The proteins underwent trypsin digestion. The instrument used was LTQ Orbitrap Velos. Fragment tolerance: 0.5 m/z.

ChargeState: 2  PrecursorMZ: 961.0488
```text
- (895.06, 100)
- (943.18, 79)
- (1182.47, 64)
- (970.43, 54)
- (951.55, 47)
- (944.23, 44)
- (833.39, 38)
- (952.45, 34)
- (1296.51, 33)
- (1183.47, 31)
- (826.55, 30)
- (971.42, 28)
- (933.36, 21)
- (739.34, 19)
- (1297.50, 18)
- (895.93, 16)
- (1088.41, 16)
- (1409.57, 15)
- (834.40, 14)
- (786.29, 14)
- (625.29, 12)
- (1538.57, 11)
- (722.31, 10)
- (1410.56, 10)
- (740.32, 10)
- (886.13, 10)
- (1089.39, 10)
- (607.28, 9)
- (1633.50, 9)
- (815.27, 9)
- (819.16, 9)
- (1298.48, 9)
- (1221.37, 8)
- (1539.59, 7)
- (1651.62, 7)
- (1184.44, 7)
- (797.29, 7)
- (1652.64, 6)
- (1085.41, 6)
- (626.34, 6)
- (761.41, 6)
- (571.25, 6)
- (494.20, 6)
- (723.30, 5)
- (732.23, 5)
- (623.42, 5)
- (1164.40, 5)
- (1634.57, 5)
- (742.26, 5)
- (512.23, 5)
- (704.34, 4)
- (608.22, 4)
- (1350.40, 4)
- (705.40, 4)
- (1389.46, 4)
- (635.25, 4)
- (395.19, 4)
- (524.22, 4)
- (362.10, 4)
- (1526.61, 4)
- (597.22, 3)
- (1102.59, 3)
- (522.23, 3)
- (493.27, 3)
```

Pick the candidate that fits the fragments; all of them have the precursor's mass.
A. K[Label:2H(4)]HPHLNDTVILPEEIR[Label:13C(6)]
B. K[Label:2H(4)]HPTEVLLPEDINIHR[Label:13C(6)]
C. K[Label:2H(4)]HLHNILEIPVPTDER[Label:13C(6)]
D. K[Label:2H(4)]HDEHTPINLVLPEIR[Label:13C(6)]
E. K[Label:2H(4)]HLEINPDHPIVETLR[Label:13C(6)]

E: K[Label:2H(4)]HLEINPDHPIVETLR[Label:13C(6)].

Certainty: 99%
Explained peaks: 395.19 is y3; 494.20 is b4-H2O; 512.23 is b4; 524.22 is y4; 597.22 is a5; 607.28 is b5-H2O; 623.42 is y5; 625.29 is b5; 626.34 is b5 isotope; 722.31 is b6-NH3; 723.30 is b6-NH3 isotope; 739.34 is b6; 740.32 is b6 isotope; 815.27 is y7-H2O; 826.55 is y14++; 833.39 is y7; 834.40 is y7 isotope; 886.13 is y15-H2O++; 895.06 is y15++; 933.36 is b8-H2O; 970.43 is y8; 971.42 is y8 isotope; 1085.41 is y9; 1088.41 is b9; 1089.39 is b9 isotope; 1182.47 is y10; 1183.47 is y10 isotope; 1296.51 is y11; 1297.50 is y11 isotope; 1409.57 is y12; 1410.56 is y12 isotope; 1526.61 is b13; 1538.57 is y13; 1539.59 is y13 isotope